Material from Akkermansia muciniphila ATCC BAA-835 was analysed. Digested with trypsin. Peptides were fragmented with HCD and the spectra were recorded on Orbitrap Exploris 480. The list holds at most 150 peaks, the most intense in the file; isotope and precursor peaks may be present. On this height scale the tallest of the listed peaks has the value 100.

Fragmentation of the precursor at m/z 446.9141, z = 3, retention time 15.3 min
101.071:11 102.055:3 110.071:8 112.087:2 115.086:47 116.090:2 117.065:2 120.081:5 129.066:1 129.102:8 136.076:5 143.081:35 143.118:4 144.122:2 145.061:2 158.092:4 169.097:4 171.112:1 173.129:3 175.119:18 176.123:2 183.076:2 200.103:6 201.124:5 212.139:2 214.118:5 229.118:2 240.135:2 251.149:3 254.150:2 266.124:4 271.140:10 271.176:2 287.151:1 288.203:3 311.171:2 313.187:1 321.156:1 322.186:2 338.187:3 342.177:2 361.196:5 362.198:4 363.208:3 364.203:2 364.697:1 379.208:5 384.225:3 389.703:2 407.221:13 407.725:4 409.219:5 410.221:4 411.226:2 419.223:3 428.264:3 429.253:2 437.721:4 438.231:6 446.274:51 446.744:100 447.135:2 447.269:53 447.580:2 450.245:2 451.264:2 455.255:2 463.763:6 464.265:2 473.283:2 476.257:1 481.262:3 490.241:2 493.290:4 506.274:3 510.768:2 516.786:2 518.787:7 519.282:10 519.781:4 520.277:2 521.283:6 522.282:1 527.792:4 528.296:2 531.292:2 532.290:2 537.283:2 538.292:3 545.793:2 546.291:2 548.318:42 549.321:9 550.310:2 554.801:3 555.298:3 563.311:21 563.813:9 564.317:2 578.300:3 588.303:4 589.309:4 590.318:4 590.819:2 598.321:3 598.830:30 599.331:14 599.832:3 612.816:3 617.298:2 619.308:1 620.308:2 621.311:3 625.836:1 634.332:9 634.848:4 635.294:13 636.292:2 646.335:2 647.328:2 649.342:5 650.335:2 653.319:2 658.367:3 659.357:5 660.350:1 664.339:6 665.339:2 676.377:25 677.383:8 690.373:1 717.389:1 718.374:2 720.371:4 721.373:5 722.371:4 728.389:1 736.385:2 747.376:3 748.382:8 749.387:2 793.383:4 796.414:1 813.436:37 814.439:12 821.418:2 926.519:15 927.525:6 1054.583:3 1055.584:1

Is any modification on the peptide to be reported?
No.

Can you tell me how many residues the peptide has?
12 residues in total.

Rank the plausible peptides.
AAAAQLHQPLYR
Chance of being right: 98%
Other possibilities: none in contention

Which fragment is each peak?
- 101.071: imm(Q)
- 110.071: imm(H)
- 112.087: imm(R-NH3)
- 115.086: a2
- 116.090: a2 13C
- 136.076: imm(Y)
- 143.081: b2
- 158.092: y1-NH3
- 175.119: y1
- 176.123: y1 13C
- 200.103: internal-AQ
- 214.118: b3
- 251.149: internal-LH
- 266.124: internal-HQ
- 271.140: internal-AAQ
- 313.187: internal-AQL
- 321.156: y2-NH3
- 342.177: internal-AAAQ
- 379.208: internal-QLH
- 384.225: internal-AAQL
- 407.221: y6²⁺
- 407.725: y6²⁺ 13C
- 450.245: internal-AQLH
- 451.264: y3
- 455.255: y7-NH3²⁺
- 463.763: y7²⁺
- 464.265: y7²⁺ 13C
- 476.257: internal-LHQP
- 519.282: y8-NH3²⁺
- 519.781: y8-NH3²⁺ 13C
- 527.792: y8²⁺
- 528.296: y8²⁺ 13C
- 531.292: y4-NH3
- 548.318: y4
- 549.321: y4 13C
- 554.801: y9-NH3²⁺
- 555.298: y9-NH3²⁺ 13C
- 563.311: y9²⁺
- 563.813: y9²⁺ 13C
- 564.317: y9²⁺ 13C2
- 590.318: y10-NH3²⁺
- 590.819: y10-NH3²⁺ 13C
- 598.830: y10²⁺
- 599.331: y10²⁺ 13C
- 599.832: y10²⁺ 13C2
- 625.836: y11-NH3²⁺
- 646.335: b7-NH3
- 676.377: y5
- 677.383: y5 13C
- 796.414: y6-NH3
- 813.436: y6
- 814.439: y6 13C
- 926.519: y7
- 927.525: y7 13C
- 1054.583: y8
- 1055.584: y8 13C